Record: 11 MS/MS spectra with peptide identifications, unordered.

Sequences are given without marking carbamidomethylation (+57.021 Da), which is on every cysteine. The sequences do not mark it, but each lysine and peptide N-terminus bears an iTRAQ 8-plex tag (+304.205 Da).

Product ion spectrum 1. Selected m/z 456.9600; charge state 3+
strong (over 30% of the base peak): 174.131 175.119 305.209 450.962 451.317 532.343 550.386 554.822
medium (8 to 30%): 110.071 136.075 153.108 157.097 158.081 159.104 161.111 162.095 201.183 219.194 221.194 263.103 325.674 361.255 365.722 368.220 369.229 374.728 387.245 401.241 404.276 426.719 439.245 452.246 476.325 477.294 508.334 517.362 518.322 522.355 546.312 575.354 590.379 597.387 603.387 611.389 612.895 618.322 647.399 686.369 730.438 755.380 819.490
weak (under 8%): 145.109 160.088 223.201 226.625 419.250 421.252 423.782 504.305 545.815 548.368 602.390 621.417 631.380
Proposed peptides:
1. TALGTAVK [99%]
Modifications: only the fixed ones
Precursor error: -1.2 ppm
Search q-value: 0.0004
Protein match: Uncharacterized protein (PTTT1_LOCUS9145, A0A8J9S438)
Order taken from the database: T1-A2
Matched peaks:
- whole tag, 305.209
- prec-H2O^3+, 450.962
- y1, 451.317
- b2, 477.294
- y2, 550.386
- b3, 590.379
- y3, 621.417
- b4, 647.399
- b5-H2O, 730.438
- b6, 819.490

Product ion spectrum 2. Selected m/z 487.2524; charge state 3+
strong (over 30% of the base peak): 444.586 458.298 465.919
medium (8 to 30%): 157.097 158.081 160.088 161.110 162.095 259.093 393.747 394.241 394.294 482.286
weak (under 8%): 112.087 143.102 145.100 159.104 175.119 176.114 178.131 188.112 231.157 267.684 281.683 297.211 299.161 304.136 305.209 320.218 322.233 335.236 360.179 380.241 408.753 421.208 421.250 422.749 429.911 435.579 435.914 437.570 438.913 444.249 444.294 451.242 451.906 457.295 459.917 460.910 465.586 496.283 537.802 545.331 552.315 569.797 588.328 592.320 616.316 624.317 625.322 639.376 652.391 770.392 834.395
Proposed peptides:
1. RTPGQFM[+15.9949]M[+15.9949]R [90%]
Modifications: oxidation on M7 and oxidation on M8
Precursor error: -1.7 ppm
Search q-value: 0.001
Protein match: Ferredoxin--nitrite reductase, chloroplastic (PTTT1_LOCUS13892, A0A8J9SIH4)
Order taken from the database: P3-Q5
Matched peaks:
- immonium R-NH3, 112.087
- y1, 175.119
- b1^2+, 231.157
- b2^2+, 281.683
- whole tag, 305.209
- b5^2+, 422.749
- prec-CH4SO^3+, 465.919
- b6^2+, 496.283
- b2-NH3, 545.331
- b7^2+, 569.797

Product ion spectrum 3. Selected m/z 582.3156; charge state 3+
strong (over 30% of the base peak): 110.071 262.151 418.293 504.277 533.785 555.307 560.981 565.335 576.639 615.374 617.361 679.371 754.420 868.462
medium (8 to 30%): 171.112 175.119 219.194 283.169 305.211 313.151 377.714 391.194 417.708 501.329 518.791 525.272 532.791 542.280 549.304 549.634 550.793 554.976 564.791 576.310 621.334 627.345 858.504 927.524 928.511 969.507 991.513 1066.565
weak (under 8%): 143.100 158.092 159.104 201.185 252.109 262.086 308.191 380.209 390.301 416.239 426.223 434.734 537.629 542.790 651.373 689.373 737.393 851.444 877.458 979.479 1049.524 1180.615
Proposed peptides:
1. LM[+15.9949]NPTNHILESR [99%]
Modifications: oxidation on M2
Precursor error: +0.3 ppm
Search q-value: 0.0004
Protein match: O-acetylhomoserine (PHATRDRAFT_50964, B7G117)
Order taken from the database: none
Matched peaks:
- immonium H, 110.071
- y1-NH3, 158.092
- y1, 175.119
- internal-NH, 252.109
- internal-M[+15.9949]N, 262.086
- y2, 262.151
- whole tag, 305.211
- internal-NPT, 313.151
- y6^2+, 377.714
- a1, 390.301
- y3, 391.194
- b1, 418.293
- y7-NH3^2+, 426.223
- y7^2+, 434.734
- y4, 504.277
- y9-NH3^2+, 525.272
- y9^2+, 533.785
- prec-CH4SO^3+, 560.981
- b7^2+, 564.791
- b2, 565.335
- prec-H2O^3+, 576.310
- prec-NH3^3+, 576.639
- b3-CH4SO, 615.374
- y5, 617.361
- b8^2+, 621.334
- a3, 651.373
- b3, 679.371
- y6-NH3, 737.393
- y6, 754.420
- y7-NH3, 851.444
- y7, 868.462
- b6-CH4SO, 927.524
- y8, 969.507
- b6, 991.513
- y9-NH3, 1049.524
- y9, 1066.565
- y10, 1180.615

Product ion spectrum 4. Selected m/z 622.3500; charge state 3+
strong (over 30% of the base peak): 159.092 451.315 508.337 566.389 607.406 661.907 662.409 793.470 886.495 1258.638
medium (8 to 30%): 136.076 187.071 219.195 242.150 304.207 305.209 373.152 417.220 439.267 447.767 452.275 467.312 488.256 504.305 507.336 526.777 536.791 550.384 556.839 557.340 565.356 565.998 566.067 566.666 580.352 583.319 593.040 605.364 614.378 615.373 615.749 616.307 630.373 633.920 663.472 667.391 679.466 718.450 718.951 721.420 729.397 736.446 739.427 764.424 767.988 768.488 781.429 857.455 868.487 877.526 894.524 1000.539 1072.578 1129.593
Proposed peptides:
1. FLSSFWGEVGK [99%]
Modifications: only the fixed ones
Precursor error: -3.4 ppm
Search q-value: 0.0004
Protein match: Uncharacterized protein (PHATRDRAFT_47011, B7G256)
Order taken from the database: L2-S4
Matched peaks:
- immonium W, 159.092
- internal-GE, 187.071
- y3^2+, 304.207
- whole tag, 305.209
- internal-WGE, 373.152
- y1, 451.315
- b1, 452.275
- y2, 508.337
- y3, 607.406
- b4-H2O, 721.420
- y4, 736.446
- b4, 739.427
- y5, 793.470
- b5-H2O, 868.487
- b5, 886.495
- b6, 1072.578
- b7, 1129.593
- b8, 1258.638

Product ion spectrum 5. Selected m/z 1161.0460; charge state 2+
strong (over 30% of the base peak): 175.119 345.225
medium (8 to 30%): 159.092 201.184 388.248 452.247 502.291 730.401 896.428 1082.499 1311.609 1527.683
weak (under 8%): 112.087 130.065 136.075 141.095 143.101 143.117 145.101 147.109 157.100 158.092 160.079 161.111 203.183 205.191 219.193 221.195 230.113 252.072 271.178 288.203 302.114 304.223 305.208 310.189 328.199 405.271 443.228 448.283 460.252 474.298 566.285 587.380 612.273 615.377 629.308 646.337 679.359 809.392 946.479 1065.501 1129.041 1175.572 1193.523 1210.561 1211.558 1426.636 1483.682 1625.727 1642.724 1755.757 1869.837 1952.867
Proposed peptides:
1. M[+15.9949]NIDTDTQWSYWDGLR [99%]
Modifications: oxidation on M1
Precursor error: +1.6 ppm
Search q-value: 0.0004
Protein match: fructose-bisphosphate aldolase (Fba3, B7G4R3)
Order taken from the database: none
Matched peaks:
- immonium R-NH3, 112.087
- immonium Y, 136.075
- y1-NH3, 158.092
- immonium W, 159.092
- y1, 175.119
- internal-TQ, 230.113
- y2-NH3, 271.178
- y2, 288.203
- internal-WD, 302.114
- y3-NH3, 328.199
- y3, 345.225
- y4-NH3, 443.228
- b1, 452.247
- y4, 460.252
- b2-CH4SO, 502.291
- b2, 566.285
- b3-CH4SO, 615.377
- y5-NH3, 629.308
- y5, 646.337
- b4-CH4SO, 730.401
- y6, 809.392
- y7, 896.428
- b6-CH4SO, 946.479
- y8, 1082.499
- prec-CH4SO^2+, 1129.041
- y9-NH3, 1193.523
- y9, 1210.561
- y9 M+1, 1211.558
- y10, 1311.609
- y11, 1426.636
- y12, 1527.683
- y13, 1642.724
- y15, 1869.837

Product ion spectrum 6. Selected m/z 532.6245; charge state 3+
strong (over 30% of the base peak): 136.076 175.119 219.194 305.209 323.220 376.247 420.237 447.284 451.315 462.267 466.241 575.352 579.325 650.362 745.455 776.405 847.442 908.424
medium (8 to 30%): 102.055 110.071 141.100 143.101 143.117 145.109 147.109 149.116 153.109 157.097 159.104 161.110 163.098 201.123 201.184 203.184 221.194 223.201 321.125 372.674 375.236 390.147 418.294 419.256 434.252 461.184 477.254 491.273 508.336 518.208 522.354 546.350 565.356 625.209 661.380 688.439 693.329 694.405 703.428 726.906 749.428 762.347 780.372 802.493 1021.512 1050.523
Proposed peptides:
1. AAVDDAVALYQR [99%]
Modifications: only the fixed ones
Precursor error: -6.6 ppm
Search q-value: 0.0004
Protein match: Uncharacterized protein (PTTT1_LOCUS1155, A0A8J9SX38)
Order taken from the database: Y10-Q11
Matched peaks:
- immonium Y, 136.076
- y1, 175.119
- whole tag, 305.209
- b1, 376.247
- b2, 447.284
- y3, 466.241
- b3, 546.350
- y4, 579.325
- y5, 650.362
- b4, 661.380
- y6, 749.428
- b5, 776.405
- b6, 847.442
- y9, 1050.523

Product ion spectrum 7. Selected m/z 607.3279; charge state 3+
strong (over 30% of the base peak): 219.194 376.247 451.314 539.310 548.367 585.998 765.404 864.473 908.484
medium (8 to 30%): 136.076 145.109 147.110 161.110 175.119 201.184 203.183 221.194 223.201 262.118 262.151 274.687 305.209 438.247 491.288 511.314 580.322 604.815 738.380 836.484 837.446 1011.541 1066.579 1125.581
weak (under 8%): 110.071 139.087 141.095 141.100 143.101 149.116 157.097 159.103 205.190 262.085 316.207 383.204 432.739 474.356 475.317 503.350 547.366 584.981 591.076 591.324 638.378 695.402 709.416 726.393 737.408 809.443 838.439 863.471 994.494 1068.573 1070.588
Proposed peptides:
1. AYPEVFNM[+15.9949]PK [90%]
Modifications: oxidation on M8
Precursor error: -9.9 ppm
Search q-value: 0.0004
Protein match: PDZ domain-containing protein (PHATRDRAFT_48329, B7G6R9)
Order taken from the database: P3-E4
Matched peaks:
- immonium Y, 136.076
- internal-NM[+15.9949], 262.085
- internal-FN, 262.118
- y2^2+, 274.687
- whole tag, 305.209
- b1, 376.247
- y1, 451.314
- a2, 511.314
- b2, 539.310
- y2, 548.367
- prec-CH4SO^3+, 585.998
- y3, 695.402
- a4, 737.408
- b4, 765.404
- y4, 809.443
- b5, 864.473
- b6, 1011.541
- b7, 1125.581

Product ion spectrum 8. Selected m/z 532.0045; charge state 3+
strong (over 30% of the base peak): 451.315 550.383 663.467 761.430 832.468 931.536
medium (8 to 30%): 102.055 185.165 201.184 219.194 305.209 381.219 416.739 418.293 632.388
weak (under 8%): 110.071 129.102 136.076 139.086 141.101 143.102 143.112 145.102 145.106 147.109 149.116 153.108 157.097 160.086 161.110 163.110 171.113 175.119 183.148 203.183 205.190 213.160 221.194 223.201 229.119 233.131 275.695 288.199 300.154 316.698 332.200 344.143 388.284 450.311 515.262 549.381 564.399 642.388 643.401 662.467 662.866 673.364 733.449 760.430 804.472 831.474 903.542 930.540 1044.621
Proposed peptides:
1. IDVEAVIVK [99%]
Modifications: only the fixed ones
Precursor error: -2.9 ppm
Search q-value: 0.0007
Protein match: Biotin carboxylase (ACC2, B7GEB5)
Order taken from the database: D2-V3
Matched peaks:
- immonium E, 102.055
- internal-AV, 171.113
- internal-VI-CO, 185.165
- internal-VI, 213.160
- internal-VE, 229.119
- y2^2+, 275.695
- internal-VEA, 300.154
- whole tag, 305.209
- internal-DVE, 344.143
- b1, 418.293
- y1, 451.315
- y2, 550.383
- b3, 632.388
- y3, 663.467
- b4, 761.430
- a5, 804.472
- b5, 832.468
- a6, 903.542
- b6, 931.536
- b7, 1044.621

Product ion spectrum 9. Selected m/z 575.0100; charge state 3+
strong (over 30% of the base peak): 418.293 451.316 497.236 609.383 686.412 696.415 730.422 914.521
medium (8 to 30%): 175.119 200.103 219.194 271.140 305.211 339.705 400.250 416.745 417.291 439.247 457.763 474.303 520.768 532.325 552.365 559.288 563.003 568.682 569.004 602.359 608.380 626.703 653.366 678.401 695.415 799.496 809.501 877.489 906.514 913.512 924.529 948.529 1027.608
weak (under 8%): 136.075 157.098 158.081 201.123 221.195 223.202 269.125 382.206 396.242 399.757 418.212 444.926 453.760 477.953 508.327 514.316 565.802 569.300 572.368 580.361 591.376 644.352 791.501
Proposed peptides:
1. LPGNIDLSGTK [99%]
Modifications: only the fixed ones
Precursor error: -3.2 ppm
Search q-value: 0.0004
Protein match: Uncharacterized protein (PTTT1_LOCUS19954, A0A8J9SUV6)
Order taken from the database: P2-G3
Matched peaks:
- internal-LS, 201.123
- internal-PGN, 269.125
- whole tag, 305.211
- y4-H2O^2+, 339.705
- internal-PGNI, 382.206
- b1, 418.293
- y1, 451.316
- y6-H2O^2+, 453.760
- internal-PGNID, 497.236
- y2, 552.365
- prec-H2O^3+, 569.004
- b3, 572.368
- y3-H2O, 591.376
- y3, 609.383
- y10^2+, 653.366
- y4-H2O, 678.401
- b4, 686.412
- y4, 696.415
- b5, 799.496
- y5, 809.501
- y6-H2O, 906.514
- b6, 914.521
- y6, 924.529
- b7, 1027.608

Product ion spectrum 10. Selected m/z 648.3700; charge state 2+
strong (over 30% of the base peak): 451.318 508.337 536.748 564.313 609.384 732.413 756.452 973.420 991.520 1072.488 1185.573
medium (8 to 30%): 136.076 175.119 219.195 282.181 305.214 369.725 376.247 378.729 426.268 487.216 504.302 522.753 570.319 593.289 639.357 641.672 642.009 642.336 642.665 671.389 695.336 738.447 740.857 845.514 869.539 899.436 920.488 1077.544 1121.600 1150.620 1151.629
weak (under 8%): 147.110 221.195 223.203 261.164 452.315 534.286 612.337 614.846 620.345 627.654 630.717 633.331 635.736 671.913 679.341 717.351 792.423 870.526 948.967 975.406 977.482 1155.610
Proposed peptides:
1. AQLDLFER [99%]
Modifications: only the fixed ones
Precursor error: +5.1 ppm
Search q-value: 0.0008
Protein match: Uncharacterized protein (PTTT1_LOCUS3118, A0A8J9TDB0)
Order taken from the database: F6-E7
Matched peaks:
- y1, 175.119
- whole tag, 305.214
- b1, 376.247
- b2, 504.302
- y4, 564.313
- prec-H2O^2+, 639.357
- y5, 679.341
- b4, 732.413
- y6, 792.423
- b5, 845.514
- y7, 920.488
- b7, 1121.600

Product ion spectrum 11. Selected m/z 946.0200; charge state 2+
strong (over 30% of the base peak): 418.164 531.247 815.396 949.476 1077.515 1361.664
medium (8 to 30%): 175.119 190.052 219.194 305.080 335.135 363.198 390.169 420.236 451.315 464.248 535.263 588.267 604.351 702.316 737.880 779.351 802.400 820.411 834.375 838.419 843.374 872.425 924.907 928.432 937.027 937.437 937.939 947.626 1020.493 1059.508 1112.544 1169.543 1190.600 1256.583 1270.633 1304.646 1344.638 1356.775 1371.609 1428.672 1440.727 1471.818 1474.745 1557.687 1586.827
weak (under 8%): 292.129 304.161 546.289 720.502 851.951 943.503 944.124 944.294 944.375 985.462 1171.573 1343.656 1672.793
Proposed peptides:
1. DDGFVFGEVGLK [90%]
Modifications: only the fixed ones
Precursor error: -5.0 ppm
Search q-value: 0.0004
Protein match: Uncharacterized protein (PHATRDRAFT_49618, B7GB85)
Order taken from the database: G3-V5, F6-E8, G10-L11
Matched peaks:
- b1, 420.236
- y1, 451.315
- b2, 535.263
- y4, 720.502
- b5-H2O, 820.411
- b5, 838.419
- prec-H2O^2+, 937.027
- b8, 1171.573
- b9, 1270.633
- y10, 1356.775
- b11, 1440.727
- y11, 1471.818

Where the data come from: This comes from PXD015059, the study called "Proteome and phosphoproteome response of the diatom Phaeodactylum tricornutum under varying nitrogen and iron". Origin (species): Phaeodactylum tricornutum. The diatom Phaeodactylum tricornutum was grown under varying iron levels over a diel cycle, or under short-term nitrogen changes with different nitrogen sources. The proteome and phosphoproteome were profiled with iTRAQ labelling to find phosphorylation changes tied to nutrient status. For digestion, trypsin was used. The spectra were recorded on LTQ Orbitrap Velos.